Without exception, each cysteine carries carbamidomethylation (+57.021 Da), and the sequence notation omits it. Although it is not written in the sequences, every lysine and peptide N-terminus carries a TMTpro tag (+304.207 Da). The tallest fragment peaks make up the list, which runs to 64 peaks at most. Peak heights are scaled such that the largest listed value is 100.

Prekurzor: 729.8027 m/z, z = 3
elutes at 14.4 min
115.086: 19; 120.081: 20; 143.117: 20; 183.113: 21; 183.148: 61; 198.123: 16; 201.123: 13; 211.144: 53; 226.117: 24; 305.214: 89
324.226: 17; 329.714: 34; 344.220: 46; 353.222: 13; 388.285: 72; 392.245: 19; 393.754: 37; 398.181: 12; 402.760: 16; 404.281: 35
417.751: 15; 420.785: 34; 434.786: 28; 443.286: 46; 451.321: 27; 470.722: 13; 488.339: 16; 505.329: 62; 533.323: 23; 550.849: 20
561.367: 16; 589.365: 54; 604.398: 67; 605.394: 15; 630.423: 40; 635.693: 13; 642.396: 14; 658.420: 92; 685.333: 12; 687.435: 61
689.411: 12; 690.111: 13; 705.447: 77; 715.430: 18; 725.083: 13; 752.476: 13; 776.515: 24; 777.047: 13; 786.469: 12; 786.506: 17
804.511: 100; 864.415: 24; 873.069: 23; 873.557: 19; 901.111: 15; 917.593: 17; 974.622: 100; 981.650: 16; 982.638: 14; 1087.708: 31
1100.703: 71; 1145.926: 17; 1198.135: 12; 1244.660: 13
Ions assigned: 443.286: y(4), 1100.703: y(7), 550.849: y(7)²⁺, 392.245: b(1), 505.329: b(2), 604.398: b(3), 705.447: b(4), 804.511: b(5), 917.593: b(6), 974.622: b(7), 1087.708: b(8), 873.069: b(11)²⁺, 687.435: b(4)-H2O, 786.506: b(5)-H2O, 776.515: a(5), 324.226: PII internal, 658.420: PQK internal, 305.214: intact tag
Ranking:
- SLVTVLGIPQKPIIT (confident)
Precursor mass error: -1.7 ppm
Bonds covered: 9 of 14
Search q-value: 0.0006
From protein: Cell adhesion molecule 3 (CADM3, Q8N126)
Protein positions: 122-136
Protein's organism: Homo sapiens
Observed mass: 2186.386 Da

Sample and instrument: In terms of species, the sample is from Homo sapiens. Recorded for this sample: run type: fraction series; material: spinal cord tissue; extract: high-pH reversed-phase peptide fraction; fraction: 55. Proteins were proteolysed with trypsin. The mass spectrometer used was Orbitrap Astral, with HCD as the fragmentation method.